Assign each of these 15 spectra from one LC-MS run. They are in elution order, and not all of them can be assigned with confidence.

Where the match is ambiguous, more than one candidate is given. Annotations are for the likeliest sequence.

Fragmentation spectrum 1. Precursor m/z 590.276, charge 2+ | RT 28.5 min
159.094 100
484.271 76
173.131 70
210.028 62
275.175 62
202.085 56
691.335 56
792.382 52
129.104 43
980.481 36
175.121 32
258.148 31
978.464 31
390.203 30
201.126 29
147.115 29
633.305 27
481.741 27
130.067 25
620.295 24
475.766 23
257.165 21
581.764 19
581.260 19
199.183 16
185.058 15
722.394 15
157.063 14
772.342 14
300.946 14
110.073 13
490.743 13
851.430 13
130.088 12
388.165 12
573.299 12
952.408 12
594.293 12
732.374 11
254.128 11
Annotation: -
Best match: no peptide assigned

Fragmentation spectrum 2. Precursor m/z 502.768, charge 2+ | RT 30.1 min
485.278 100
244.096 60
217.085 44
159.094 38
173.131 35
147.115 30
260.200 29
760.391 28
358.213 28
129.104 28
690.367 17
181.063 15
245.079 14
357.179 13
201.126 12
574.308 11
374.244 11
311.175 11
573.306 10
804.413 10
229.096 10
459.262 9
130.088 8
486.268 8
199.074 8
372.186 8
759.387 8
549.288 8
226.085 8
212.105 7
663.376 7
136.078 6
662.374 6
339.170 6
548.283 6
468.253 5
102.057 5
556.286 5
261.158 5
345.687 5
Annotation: 129.104 is y1-H2O, 130.088 is y1-NH3, 147.115 is y1, 173.131 is a2, 201.126 is b2, 345.687 is y7++, 690.367 is y7, 804.413 is y8
Best match: TVNPGFGGQK (70%); alternatively none of these (30%)

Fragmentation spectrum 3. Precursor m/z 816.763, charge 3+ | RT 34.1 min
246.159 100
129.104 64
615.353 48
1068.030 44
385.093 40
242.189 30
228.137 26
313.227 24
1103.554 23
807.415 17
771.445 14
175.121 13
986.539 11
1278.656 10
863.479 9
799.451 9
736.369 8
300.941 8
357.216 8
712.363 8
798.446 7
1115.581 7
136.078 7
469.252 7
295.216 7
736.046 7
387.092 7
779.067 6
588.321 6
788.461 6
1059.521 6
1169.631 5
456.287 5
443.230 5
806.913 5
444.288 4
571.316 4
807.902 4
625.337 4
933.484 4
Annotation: 129.104 is y1-H2O, 136.078 is immonium Y, 242.189 is b2, 295.216 is b3-H2O, 313.227 is b3, 615.353 is y5, 771.445 is y7, 933.484 is y17++, 986.539 is y9, 1059.521 is y20-NH3++, 1068.030 is y20++, 1103.554 is y21++, 1115.581 is y10, 1169.631 is b12, 1278.656 is y11
Best match: IKAPGDTTATNVYESQGVPENKK isolated at M+1 (90%)
Elemental formula: C105H171N29O38
Bonds covered: 8 of 22
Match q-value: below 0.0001

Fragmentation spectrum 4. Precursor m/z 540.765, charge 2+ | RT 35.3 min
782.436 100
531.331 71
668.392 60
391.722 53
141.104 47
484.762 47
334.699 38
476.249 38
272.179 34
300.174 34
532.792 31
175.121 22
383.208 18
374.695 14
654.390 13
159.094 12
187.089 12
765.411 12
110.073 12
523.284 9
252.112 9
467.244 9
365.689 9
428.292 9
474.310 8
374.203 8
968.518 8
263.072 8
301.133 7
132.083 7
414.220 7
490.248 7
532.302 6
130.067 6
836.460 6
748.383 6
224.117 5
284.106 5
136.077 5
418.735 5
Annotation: 136.077 is immonium Y, 263.072 is b2, 428.292 is y4, 654.390 is y6
Best match: M[Oxidation]DYPEPIAK isolated at M+1 (35%); alternatively none of these (65%)

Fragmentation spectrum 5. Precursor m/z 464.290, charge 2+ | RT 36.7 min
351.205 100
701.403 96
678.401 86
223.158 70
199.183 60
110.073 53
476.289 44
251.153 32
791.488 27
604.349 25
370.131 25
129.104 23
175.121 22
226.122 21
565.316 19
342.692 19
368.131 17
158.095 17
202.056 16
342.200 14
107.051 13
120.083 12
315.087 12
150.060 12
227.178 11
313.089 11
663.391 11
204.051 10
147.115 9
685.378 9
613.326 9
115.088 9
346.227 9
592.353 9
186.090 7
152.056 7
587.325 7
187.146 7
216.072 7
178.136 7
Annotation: 158.095 is y1-NH3, 175.121 is y1, 199.183 is a2, 226.122 is int. PQ, 227.178 is b2, 342.200 is y6-H2O++, 342.692 is y6-NH3++, 351.205 is y6++, 476.289 is y4, 587.325 is y5-NH3, 604.349 is y5, 701.403 is y6
Best match: LIPQTISR (80%); alternatively none of these (20%)

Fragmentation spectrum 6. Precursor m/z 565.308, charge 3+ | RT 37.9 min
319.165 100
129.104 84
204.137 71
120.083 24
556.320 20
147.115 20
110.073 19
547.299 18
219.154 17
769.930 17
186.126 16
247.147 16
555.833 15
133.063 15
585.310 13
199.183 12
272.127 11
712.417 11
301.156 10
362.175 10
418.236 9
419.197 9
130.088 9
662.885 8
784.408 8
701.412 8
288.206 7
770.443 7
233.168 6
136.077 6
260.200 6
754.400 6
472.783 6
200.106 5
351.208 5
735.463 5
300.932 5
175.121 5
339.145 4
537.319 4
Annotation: 110.073 is immonium H, 120.083 is immonium F, 129.104 is y1-H2O, 130.088 is y1-NH3, 147.115 is y1, 186.126 is b2, 735.463 is y6, 754.400 is y12++
Best match: GKFIEMDHPLIQHK isolated at M+1 (30%); alternatively KYNEVANRVMNAVGK isolated at M+1 (10%); alternatively none of these (60%)
More than one peptide fits the precursor and some of the fragments.

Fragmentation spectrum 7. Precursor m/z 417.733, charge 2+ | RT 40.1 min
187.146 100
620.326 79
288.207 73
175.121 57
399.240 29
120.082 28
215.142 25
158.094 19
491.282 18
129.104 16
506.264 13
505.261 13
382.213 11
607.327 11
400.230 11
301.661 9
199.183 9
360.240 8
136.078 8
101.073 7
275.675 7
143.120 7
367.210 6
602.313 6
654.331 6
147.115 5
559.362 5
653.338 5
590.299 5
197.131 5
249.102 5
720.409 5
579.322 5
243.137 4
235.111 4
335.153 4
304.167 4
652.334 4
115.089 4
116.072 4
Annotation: 158.094 is y1-NH3, 175.121 is y1, 187.146 is a2, 197.131 is b2-H2O, 215.142 is b2, 243.137 is int. IE, 301.661 is y5-H2O++, 360.240 is y3, 367.210 is y6++, 491.282 is y4, 602.313 is y5-H2O, 620.326 is y5
Best match: TIEMGKR (99%)
Elemental formula: C34H63N11O11S
Bonds covered: 5 of 6
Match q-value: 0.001

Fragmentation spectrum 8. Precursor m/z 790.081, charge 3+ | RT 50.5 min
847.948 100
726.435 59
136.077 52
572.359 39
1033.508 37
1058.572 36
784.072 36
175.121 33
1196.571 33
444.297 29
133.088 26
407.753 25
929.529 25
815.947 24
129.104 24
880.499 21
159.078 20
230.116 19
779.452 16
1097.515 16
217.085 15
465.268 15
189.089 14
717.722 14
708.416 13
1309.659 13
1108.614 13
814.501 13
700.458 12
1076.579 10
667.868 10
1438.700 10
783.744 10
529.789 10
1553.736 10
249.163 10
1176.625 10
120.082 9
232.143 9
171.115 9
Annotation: 120.082 is immonium F, 136.077 is immonium Y, 175.121 is y1, 189.089 is a2, 217.085 is b2, 407.753 is y7++, 444.297 is y4, 465.268 is y8++, 529.789 is y9++, 572.359 is y5, 667.868 is y11++, 700.458 is y6, 717.722 is y18+++, 783.744 is prec-H2O+++, 784.072 is prec-NH3+++, 814.501 is y7, 929.529 is y8, 1033.508 is b9, 1058.572 is y9, 1196.571 is b10, 1309.659 is b11, 1438.700 is b12, 1553.736 is b13
Best match: SEGFIRDVEYIEDNKQGVIR isolated at M+1 (99%)
Elemental formula: C103H163N29O35
Bonds covered: 10 of 19
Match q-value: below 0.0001

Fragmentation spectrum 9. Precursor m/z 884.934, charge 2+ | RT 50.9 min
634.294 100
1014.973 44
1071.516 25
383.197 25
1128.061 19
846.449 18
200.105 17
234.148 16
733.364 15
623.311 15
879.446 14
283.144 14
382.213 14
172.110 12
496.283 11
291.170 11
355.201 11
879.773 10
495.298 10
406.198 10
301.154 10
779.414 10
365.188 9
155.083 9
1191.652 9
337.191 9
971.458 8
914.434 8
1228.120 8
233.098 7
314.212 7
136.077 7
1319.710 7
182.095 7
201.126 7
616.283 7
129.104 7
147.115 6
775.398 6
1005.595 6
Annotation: 129.104 is y1-H2O, 136.077 is immonium Y, 147.115 is y1, 233.098 is b2, 234.148 is y2, 291.170 is y3, 406.198 is y4, 616.283 is y6-H2O, 634.294 is y6, 733.364 is y7, 846.449 is y8
Best match: MTANYNNILVPMDGSK isolated at M+1 (80%); alternatively MTAN[Deamidated]YNNILVPMDGSK (10%); alternatively MTANYN[Deamidated]NILVPMDGSK (5%)
The extra dalton could be deamidation or an isotope peak.
Protein's organism: Leuconostoc gelidum

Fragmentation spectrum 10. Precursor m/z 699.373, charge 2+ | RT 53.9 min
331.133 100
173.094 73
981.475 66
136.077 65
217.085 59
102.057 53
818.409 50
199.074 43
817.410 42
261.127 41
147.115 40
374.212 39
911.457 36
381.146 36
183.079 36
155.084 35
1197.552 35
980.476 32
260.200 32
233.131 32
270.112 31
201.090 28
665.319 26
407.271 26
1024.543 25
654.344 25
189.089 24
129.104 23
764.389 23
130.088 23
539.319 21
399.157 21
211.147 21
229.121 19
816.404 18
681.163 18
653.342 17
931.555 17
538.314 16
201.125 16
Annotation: 129.104 is y1-H2O, 130.088 is y1-NH3, 136.077 is immonium Y, 147.115 is y1, 211.147 is b2, 374.212 is b3, 665.319 is y6, 764.389 is y7, 911.457 is y8, 1024.543 is y9
Best match: IPYLFVTN[Deamidated]NSTK (45%); alternatively IPYLFVTNN[Deamidated]STK (40%); alternatively none of these (15%)
The doubt is over which residue is modified.

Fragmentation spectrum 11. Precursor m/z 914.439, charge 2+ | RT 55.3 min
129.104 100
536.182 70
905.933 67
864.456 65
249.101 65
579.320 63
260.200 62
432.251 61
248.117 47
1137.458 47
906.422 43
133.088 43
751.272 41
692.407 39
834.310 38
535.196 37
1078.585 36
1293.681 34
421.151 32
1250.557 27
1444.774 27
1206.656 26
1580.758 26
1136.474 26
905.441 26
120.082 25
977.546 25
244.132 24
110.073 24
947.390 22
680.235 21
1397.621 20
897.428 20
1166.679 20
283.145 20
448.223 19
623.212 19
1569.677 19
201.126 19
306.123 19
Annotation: 110.073 is immonium H, 120.082 is immonium F, 244.132 is int. DK, 248.117 is b2-H2O, 249.101 is b2-NH3, 260.200 is y2, 306.123 is b3-NH3, 421.151 is b4-NH3, 432.251 is y4, 448.223 is int. FGDK, 535.196 is b5, 579.320 is y5, 692.407 is y6, 834.310 is b9-NH3, 864.456 is y8, 905.441 is prec-H2O++, 905.933 is prec-NH3++, 947.390 is b10-NH3, 977.546 is y9, 1078.585 is y10, 1136.474 is b12, 1206.656 is y12, 1293.681 is y13
Best match: QHGDD[Dehydrated]SGATLGDIFGDKL (40%); alternatively QHGDDSGAT[Dehydrated]LGDIFGDKL (30%); alternatively QHGD[Dehydrated]DSGATLGDIFGDKL (10%); alternatively QHGDDS[Dehydrated]GATLGDIFGDKL (10%)
The doubt is over which residue is modified.
Protein's organism: Leuconostoc gelidum

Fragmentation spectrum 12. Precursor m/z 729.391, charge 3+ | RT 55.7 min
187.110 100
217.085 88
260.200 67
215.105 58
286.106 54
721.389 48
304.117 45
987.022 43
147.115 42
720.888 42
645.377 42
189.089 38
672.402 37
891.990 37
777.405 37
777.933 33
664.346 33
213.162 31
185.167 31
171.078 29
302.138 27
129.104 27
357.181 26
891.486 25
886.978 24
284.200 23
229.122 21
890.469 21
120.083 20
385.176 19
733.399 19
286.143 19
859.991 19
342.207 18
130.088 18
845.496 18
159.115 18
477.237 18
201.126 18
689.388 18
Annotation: 129.104 is y1-H2O, 130.088 is y1-NH3, 147.115 is y1, 189.089 is a2, 217.085 is b2, 260.200 is y2, 286.106 is b3-H2O, 302.138 is int. DSV, 304.117 is b3, 342.207 is int. DLI, 385.176 is b4-H2O, 664.346 is y12++, 672.402 is y6, 720.888 is y13++, 721.389 is y13++ M+1, 891.486 is y16++, 891.990 is y16++ M+1
Best match: TDSVDLIISGNHLM[Oxidation]PLSDIK isolated at M+2 (90%)
Elemental formula: C94H158N24O33S
Bonds covered: 8 of 19
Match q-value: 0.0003
Protein's organism: Leuconostoc gelidum

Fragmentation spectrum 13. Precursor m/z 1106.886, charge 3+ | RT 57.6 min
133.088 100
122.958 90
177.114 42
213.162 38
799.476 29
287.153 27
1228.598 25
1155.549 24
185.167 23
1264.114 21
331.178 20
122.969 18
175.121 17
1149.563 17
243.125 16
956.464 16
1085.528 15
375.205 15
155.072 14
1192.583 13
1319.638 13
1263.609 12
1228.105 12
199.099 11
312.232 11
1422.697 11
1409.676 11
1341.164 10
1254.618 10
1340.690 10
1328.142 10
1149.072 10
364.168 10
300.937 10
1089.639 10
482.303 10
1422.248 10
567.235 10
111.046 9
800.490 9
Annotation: 185.167 is a2, 213.162 is b2, 312.232 is b3, 482.303 is b5-H2O, 956.464 is y9, 1149.072 is y22++, 1155.549 is y11, 1192.583 is y23++, 1228.105 is y24++, 1228.598 is y24++ M+1, 1254.618 is y12, 1263.609 is y25++, 1264.114 is y25++ M+1, 1319.638 is y26-NH3++, 1328.142 is y26++, 1409.676 is y27++
Best match: VIVSTYQ[Deamidated]AASGAGQTAWEELVAQTEAHNAGEK isolated at M+1 (45%); alternatively VIVSTYQAASGAGQ[Deamidated]TAWEELVAQTEAHNAGEK isolated at M+1 (25%); alternatively VIVSTYQAASGAGQTAWEELVAQTEAHNAGEK isolated at M+2 (20%)
The extra dalton could be deamidation or an isotope peak.
Protein's organism: Leuconostoc gelidum

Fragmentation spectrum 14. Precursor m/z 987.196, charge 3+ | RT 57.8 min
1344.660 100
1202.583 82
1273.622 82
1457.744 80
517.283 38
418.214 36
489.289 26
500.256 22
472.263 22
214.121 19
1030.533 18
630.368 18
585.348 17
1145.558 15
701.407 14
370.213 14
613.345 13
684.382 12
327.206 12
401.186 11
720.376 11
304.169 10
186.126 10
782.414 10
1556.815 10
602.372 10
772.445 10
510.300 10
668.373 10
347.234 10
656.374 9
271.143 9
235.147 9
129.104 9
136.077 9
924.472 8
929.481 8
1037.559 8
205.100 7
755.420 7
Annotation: -
Best match: unidentified

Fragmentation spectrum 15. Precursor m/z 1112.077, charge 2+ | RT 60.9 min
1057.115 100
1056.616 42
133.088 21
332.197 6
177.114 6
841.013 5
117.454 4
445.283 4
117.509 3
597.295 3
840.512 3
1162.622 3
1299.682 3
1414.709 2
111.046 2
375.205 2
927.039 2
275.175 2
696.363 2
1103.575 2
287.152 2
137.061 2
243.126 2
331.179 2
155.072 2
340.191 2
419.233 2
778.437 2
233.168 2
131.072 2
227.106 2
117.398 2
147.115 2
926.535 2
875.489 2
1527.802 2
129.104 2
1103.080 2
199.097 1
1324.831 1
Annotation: 227.106 is b2, 340.191 is b3, 597.295 is b6, 696.363 is b7, 875.489 is y9, 1103.080 is prec-H2O++, 1103.575 is prec-NH3++, 1162.622 is y12, 1299.682 is y13, 1414.709 is y14, 1527.802 is y15
Best match: PELAADVIDHGMVLTGGGAMLR (90%)
Elemental formula: C95H159N27O30S2
Bonds covered: 8 of 21
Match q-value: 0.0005

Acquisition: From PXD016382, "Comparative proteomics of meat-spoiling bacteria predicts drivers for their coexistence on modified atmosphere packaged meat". Recorded for this sample: material: bacterial cells; medium: meat simulation medium; time: exponential growth phase. The peptides come from proteins digested with trypsin. Peptides were fragmented with HCD and the spectra were recorded on Q Exactive HF-X.